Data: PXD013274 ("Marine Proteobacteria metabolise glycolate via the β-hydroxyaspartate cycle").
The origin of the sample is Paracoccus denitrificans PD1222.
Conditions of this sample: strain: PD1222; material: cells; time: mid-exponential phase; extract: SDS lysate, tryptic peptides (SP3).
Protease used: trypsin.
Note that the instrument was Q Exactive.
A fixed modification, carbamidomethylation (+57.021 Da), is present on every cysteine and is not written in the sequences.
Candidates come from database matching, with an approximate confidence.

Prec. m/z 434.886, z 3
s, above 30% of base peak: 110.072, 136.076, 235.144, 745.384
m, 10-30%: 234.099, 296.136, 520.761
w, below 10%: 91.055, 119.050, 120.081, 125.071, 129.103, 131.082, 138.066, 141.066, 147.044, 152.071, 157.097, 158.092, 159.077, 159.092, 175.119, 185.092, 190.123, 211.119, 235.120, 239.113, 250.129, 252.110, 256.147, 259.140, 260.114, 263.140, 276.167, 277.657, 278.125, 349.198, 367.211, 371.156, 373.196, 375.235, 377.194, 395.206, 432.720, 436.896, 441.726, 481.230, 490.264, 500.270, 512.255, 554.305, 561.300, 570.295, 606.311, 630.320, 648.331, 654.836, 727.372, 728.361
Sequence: YVGTHPSADVTR 0.99
Formula: C56H87N17O19
Monoisotopic mass: 1301.6364 Da
Explained intensity: 82%
Bond coverage: 10 of 11
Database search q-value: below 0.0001
From protein: Ribose/galactose/methyl galactoside import ATP-binding protein (Pden_1683, A1B2N6)
Location: 228-239
Species: Paracoccus denitrificans
What each peak is: 136.076: Imm-Y, 745.384: y7, 235.144: a2, 110.072: Imm-H, 296.136: int GTH, 520.761: y10²⁺, 375.235: y3, 175.119: y1, 648.331: y6, 278.125: int GTH-H2O, 441.726: y8²⁺, 432.720: y8-H2O²⁺, 570.295: y11²⁺, 373.196: y7²⁺, 561.300: y5, 263.140: b2, 235.120: int HP, 129.103: int VG-CO, 395.206: int VGTH, 159.077: int GT, 239.113: int TH, 727.372: y7-H2O, 157.097: int VG, 490.264: y4, 728.361: y7-NH3, 276.167: y2, 371.156: int PSAD, 185.092: int PS, 259.140: y2-NH3, 141.066: int GT-H2O, 158.092: y1-NH3, 131.082: int GT-CO, 211.119: int TH-CO, 630.320: y6-H2O